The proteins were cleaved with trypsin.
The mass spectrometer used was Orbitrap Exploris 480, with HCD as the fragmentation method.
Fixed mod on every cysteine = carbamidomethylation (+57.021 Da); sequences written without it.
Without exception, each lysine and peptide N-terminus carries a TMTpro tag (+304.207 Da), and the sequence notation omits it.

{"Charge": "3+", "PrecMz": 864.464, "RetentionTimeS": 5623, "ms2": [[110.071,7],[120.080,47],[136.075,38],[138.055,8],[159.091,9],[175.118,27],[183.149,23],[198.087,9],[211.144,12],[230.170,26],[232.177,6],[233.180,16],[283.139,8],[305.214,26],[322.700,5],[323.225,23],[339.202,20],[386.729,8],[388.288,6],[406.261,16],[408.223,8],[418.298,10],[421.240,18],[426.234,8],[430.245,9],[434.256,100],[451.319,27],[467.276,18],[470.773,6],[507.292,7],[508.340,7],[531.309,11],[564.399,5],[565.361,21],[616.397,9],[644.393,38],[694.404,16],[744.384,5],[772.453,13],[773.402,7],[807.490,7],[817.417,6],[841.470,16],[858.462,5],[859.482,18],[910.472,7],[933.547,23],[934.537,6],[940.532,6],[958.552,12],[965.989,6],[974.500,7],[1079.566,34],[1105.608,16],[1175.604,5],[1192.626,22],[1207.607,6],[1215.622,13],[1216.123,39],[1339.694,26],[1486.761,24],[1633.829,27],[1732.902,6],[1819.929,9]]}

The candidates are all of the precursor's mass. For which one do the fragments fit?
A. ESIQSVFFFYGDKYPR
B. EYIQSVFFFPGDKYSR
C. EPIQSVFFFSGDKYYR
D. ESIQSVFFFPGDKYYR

Candidate C. Matched b and y ions: 3 for A, 3 for B, 18 for C and 7 for D.

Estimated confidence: confident
Explained peaks: 434.256 b1 | 120.080 imm. F | 136.075 imm. Y | 644.393 b3 | 1079.566 y15++ | 175.118 y1 | 1633.829 y10 | 1339.694 y8 | 305.214 cleaved tag | 183.149 internal PI-CO | 933.547 y4 | 1192.626 y7 | 339.202 internal PIQ | 859.482 b5 | 467.276 y4++ | 406.261 a1 | 841.470 b5-H2O | 772.453 b4 | 958.552 b6 | 211.144 internal PI | 531.309 b2 | 1819.929 y12 | 616.397 a3 | 426.234 internal PIQS | 974.500 y13++ | 910.472 y12++ | 965.989 y13-NH3++ | 940.532 b6-H2O | 817.417 y10++ | 1732.902 y11 | 1175.604 y7-NH3 | 858.462 precursor-H2O+++